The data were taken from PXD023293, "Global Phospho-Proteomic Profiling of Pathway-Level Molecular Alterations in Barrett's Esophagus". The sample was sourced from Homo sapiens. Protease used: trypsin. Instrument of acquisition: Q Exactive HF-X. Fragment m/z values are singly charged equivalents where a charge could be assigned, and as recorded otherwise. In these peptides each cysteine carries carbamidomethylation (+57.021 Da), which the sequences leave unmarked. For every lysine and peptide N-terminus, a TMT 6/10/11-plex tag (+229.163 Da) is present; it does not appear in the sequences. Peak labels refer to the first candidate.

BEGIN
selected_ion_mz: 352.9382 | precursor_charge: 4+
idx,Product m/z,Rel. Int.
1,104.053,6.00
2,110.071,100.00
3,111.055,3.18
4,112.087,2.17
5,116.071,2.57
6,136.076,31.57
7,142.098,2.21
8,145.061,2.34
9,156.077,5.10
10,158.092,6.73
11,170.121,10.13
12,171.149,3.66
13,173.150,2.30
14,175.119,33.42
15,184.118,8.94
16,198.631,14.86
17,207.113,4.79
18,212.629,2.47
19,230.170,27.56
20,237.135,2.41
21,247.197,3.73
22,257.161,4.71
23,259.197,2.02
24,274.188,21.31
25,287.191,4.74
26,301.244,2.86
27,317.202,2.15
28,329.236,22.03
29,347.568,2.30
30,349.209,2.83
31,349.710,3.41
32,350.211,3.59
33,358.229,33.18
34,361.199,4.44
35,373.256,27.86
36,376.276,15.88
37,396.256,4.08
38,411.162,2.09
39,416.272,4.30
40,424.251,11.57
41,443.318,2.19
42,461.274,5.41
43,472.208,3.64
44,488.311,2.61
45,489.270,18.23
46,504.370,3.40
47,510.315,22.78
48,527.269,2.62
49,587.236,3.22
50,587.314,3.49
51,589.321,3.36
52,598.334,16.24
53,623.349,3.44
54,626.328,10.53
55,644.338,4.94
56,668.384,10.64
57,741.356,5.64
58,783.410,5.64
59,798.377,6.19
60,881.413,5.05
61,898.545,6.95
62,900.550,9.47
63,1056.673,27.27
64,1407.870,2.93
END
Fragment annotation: y(1) +R (175.12), y(2) +V (274.19), y(3) +V (373.26), y(4) +H (510.32), y(6) +GT (668.38), y(7) +N(deam) (783.41), b(1) +Q (358.23), b(2) +M (489.27), b(3) +H (626.33), b(4) +N(deam) (741.36), b(5) +G (798.38), y(1)-NH3 (158.09), y(2)-NH3 (257.16), b(6)-H2O (881.41), a(2) (461.27), a(3) (598.33), int(HV) (237.14), int(HN(deam)GT) (411.16), imm. M (104.05), imm. H (110.07), imm. R-NH3 (112.09), whole tag (230.17)
Possible identities:
  QMHN(deam)GTHVVR (prob. 0.99)
Calculated mass: 1407.7244 Da
Precursor error: -0.5 ppm
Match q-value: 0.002
Protein: Signal-transducing adaptor protein 2 (STAP2, Q9UGK3)
Precursor neutral mass: 1407.724 Da
Order taken from the database: none